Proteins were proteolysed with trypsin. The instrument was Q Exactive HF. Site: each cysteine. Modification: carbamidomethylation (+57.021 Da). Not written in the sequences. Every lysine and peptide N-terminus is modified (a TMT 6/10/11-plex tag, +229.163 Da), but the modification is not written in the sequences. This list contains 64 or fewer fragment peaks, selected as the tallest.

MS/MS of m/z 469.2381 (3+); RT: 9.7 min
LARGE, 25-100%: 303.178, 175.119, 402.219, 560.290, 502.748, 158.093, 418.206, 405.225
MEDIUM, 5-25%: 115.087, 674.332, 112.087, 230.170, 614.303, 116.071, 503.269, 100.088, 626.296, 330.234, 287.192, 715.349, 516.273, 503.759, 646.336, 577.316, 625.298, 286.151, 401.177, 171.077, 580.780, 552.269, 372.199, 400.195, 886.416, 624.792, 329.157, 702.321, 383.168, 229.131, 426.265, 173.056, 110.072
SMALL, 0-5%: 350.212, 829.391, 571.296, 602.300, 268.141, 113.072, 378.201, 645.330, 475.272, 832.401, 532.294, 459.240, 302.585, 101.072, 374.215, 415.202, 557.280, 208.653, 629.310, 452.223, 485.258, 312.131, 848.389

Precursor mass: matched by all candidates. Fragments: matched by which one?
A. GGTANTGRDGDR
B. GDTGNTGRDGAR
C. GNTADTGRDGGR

Best fit: B
Matches (b and y ions) = 2 for A, 13 for B and 3 for C.

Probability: 99%
Fragment annotation:
112.087,Imm-R-NH3
158.093,y1-NH3
173.056,internal DG
175.119,y1
229.131,y2-NH3
230.170,cleaved tag
286.151,y3-NH3
287.192,b1
303.178,y3
329.157,internal GRD
400.195,y4-H2O
401.177,y4-NH3
402.219,b2
415.202,y8-NH3++
418.206,y4
452.223,y9++
475.272,a3
485.258,b3-H2O
502.748,y10++
503.269,b3
532.294,a4
552.269,b9++
557.280,y5-NH3
560.290,b4
580.780,b10++
614.303,y6-NH3
646.336,a5
674.332,b5
715.349,y7-NH3
829.391,y8-NH3
832.401,b7
886.416,y9-NH3